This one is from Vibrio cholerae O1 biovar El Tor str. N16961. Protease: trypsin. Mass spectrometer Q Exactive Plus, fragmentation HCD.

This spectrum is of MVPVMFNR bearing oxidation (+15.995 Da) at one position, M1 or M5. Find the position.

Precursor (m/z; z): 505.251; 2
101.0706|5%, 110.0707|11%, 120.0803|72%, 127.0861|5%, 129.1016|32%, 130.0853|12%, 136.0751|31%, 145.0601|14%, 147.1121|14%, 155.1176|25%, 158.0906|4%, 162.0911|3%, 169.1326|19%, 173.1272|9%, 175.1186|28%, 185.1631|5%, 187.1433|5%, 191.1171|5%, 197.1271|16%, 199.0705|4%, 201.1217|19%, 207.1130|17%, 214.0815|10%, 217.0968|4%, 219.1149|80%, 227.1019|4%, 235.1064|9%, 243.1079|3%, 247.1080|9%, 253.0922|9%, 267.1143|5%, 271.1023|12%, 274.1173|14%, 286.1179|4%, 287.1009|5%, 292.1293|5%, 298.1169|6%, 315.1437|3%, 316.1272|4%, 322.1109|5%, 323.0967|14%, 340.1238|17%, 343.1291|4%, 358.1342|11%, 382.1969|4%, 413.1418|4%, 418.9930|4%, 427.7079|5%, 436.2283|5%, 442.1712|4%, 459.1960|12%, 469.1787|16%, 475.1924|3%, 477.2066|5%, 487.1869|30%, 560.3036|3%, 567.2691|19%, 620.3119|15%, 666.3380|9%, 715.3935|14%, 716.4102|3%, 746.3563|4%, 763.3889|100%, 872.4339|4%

It sits on M1: M[+15.9949]VPVMFNR. Modification at M1 explains y4 at 567.2691, y5 at 666.3380 and y6 at 763.3889; modification at M5 does not.

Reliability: very strong
Peaks accounted for:
- immonium F, 120.0803
- y1-NH3, 158.0906
- y1, 175.1186
- a2, 219.1149
- b2, 247.1080
- y6++, 382.1969
- y3, 436.2283
- y4, 567.2691
- y5, 666.3380
- y6-NH3, 746.3563
- y6, 763.3889